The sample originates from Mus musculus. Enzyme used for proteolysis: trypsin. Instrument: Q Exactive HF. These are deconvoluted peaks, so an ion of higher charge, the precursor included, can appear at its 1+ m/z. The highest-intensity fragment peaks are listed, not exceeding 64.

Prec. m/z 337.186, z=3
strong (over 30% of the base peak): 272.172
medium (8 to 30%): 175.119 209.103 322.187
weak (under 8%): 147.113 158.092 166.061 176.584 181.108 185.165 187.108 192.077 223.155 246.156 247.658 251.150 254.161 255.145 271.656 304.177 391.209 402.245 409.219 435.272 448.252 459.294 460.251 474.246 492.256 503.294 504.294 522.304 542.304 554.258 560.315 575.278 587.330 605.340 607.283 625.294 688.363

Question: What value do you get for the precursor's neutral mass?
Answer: 1008.536 Da, calculated as (m/z − 1.00728) × 3.

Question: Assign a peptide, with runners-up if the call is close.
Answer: LAHISTDPR, probability 0.99

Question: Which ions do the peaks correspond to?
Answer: 175.119 is y1, 272.172 is y2, 575.278 is y5, 688.363 is y6, 322.187 is b3, 435.272 is b4, 522.304 is b5, 158.092 is y1-NH3, 254.161 is y2-H2O, 255.145 is y2-NH3, 304.177 is b3-H2O, 504.294 is b5-H2O, 605.340 is b6-H2O, 181.108 is internal AH-CO, 209.103 is internal AH, 223.155 is internal HI-CO, 251.150 is internal HI, 409.219 is internal AHIS

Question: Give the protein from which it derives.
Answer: ATP-dependent RNA helicase DHX30 (Dhx30, Q99PU8), residues 897 to 905; the same sequence is also encoded elsewhere (other genes: 1).